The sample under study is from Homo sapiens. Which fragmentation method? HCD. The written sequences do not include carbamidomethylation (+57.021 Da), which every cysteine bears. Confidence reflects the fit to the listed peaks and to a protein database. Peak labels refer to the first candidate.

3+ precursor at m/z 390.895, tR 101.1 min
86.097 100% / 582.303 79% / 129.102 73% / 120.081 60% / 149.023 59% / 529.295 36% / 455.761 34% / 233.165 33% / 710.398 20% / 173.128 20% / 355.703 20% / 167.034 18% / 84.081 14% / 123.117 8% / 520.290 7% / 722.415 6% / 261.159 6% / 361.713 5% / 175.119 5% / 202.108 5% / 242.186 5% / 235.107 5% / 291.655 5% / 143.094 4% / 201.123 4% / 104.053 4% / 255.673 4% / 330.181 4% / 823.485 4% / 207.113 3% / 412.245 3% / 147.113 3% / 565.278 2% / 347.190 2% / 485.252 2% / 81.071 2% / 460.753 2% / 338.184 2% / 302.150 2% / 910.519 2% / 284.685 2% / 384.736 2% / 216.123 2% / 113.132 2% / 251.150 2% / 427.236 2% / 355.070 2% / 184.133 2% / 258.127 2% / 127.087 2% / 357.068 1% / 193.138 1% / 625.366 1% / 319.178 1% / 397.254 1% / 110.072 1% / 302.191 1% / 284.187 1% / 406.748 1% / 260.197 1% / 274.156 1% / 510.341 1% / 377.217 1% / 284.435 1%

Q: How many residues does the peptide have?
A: It contains 9 residues.

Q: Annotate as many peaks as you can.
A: 84.08 immonium K-NH3 | 86.10 immonium L/I | 120.08 immonium F | 173.13 internal-SI-CO | 175.12 y1 | 201.12 internal-SI | 207.11 internal-FS-CO | 233.17 a2 | 235.11 internal-FS | 242.19 internal-IK | 261.16 b2 | 291.66 y4(2+) | 330.18 b3-H2O | 338.18 y2 | 347.19 y5-NH3(2+) | 355.70 y5(2+) | 412.25 y6(2+) | 455.76 y7(2+) | 485.25 y3 | 520.29 y8-H2O(2+) | 529.30 y8(2+) | 565.28 y4-NH3 | 582.30 y4 | 710.40 y5 | 823.49 y6 | 910.52 y7

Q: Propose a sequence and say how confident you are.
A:
* LFSIKPFYR: high

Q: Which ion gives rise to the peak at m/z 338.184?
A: The peak at m/z 338.184 is assigned to y2, which represents the last 2 residues (YR), charge 1+.